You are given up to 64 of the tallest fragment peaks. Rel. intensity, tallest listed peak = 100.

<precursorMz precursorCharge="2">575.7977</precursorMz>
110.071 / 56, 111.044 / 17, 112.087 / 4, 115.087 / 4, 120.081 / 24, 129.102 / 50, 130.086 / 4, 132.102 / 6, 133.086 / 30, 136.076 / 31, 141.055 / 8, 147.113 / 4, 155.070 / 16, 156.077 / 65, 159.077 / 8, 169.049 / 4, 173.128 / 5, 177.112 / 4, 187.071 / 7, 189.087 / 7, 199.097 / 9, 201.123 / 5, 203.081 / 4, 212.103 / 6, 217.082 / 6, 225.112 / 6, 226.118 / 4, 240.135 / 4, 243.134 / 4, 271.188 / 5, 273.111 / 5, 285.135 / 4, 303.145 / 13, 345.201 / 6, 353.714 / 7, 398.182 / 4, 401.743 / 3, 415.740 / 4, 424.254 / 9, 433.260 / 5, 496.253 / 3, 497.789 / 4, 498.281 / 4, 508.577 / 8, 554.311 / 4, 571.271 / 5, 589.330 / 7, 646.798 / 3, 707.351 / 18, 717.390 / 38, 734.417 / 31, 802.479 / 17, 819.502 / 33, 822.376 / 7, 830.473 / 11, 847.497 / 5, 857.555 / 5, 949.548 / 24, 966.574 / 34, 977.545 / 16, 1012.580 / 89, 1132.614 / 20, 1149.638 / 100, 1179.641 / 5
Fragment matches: y1-H2O (129.102), y1-NH3 (130.086), imm. Y (136.076), y1 (147.113), a2 (173.128), b2 (201.123), y3 (496.253), y5 (707.351), y6 (822.376)
Best candidate: VTKDPNWYK - 90%
Mods: none
Mass error: -0.9 ppm
Share of listed intensity explained: 13%
Organism: Homo sapiens
Residues whose order the peaks leave open: V1-T2, P5-N6, W7-Y8

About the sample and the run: In terms of species, the sample is from Homo sapiens. The sample: material: lung tumor tissue; clinical group: non-small cell lung carcinoma; extract: MHC class I immunoprecipitation (W6/32), eluted peptides. Measurement was carried out with no protease digestion. The instrument was orbitrap.